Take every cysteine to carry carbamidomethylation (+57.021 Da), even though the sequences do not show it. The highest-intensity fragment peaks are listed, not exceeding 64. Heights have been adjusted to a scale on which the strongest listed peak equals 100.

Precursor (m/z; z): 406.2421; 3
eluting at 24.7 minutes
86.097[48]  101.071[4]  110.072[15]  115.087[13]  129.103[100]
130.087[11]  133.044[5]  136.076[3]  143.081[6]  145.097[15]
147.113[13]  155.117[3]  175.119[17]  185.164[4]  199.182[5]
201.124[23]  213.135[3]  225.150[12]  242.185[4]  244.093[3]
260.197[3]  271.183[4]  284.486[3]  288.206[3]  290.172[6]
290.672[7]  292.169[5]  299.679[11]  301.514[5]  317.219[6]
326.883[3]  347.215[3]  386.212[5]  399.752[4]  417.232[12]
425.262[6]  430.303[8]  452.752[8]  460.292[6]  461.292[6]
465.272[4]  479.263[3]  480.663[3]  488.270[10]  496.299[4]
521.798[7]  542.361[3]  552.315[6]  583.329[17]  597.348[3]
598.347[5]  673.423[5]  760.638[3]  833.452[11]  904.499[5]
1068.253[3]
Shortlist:
  LKAACDKLGLK [99%]
PTMs: only the fixed ones | Mass error: +2.9 ppm | Backbone bonds with an ion: 9 of 10 | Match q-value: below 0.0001 | Organism: Streptomyces peucetius | Order not shown by the fragments: D6-K7
Marked peaks:
y1 147.113
y2 260.197
y3 317.219
y4 430.303
y6 673.423
y7 833.452
y7++ 417.232
y8 904.499
y8++ 452.752
y9++ 488.270
y10++ 552.315
b2 242.185
b9++ 479.263
y1-H2O 129.103
y1-NH3 130.087
Imm-L/I 86.097
Imm-C(cam) 133.044

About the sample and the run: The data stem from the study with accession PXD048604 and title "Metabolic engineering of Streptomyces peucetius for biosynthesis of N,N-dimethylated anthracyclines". The sample originates from Streptomyces peucetius subsp. caesius. Proteins were digested with trypsin. Fragment spectra were generated by HCD and measured on Q Exactive HF.